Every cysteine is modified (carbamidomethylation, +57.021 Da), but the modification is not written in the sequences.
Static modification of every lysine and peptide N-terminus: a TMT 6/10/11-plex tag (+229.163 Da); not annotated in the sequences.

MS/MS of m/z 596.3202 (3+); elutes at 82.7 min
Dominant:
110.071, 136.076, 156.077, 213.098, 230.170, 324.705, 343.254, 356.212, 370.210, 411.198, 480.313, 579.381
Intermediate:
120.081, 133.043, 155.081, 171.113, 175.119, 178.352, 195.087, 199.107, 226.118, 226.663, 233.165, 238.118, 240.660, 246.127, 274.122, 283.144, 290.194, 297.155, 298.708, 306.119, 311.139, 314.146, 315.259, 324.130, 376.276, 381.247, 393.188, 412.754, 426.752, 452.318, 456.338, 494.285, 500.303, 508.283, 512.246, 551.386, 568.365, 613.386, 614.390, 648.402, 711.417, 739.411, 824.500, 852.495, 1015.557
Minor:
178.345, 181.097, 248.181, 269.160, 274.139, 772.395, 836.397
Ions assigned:
* 110.071 = imm(H)
* 120.081 = imm(F)
* 133.043 = imm(C(cam))
* 136.076 = imm(Y)
* 156.077 = y1
* 171.113 = TP-CO internal
* 181.097 = TP-H2O internal
* 195.087 = y2-H2O
* 199.107 = TP internal
* 213.098 = y2
* 230.170 = tag ion
* 240.660 = b2^2
* 246.127 = CL-CO internal
* 274.122 = CL internal
* 283.144 = YF-CO internal
* 290.194 = b3^2
* 311.139 = YF internal
* 314.146 = y3
* 315.259 = a1
* 343.254 = b1
* 370.210 = b4^2
* 393.188 = y4-H2O
* 411.198 = y4
* 426.752 = b5^2
* 452.318 = a2
* 480.313 = b2
* 508.283 = b6^2
* 512.246 = y5
* 551.386 = a3
* 579.381 = b3
* 711.417 = a4
* 739.411 = b4
* 772.395 = y7
* 824.500 = a5
* 852.495 = b5
* 1015.557 = b6
Possible identities:
  IHVCLYFITPTGH | confident, 99%
Molecular formula: C81[13C]4H128N19[15N]O20S
Error: -2.9 ppm
Share of listed intensity explained: 73%
Bonds covered: 11 of 12
Observed mass: 1785.939 Da
Stretches of unproven order: F7-I8

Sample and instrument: The study covers Homo sapiens and Mus musculus. Sample conditions: material: patient-derived xenograft tumor; clinical group: ER-positive breast cancer; fraction: 05. The protein sample was treated with trypsin for digestion. Instrument = LTQ Orbitrap; fragmentation = HCD.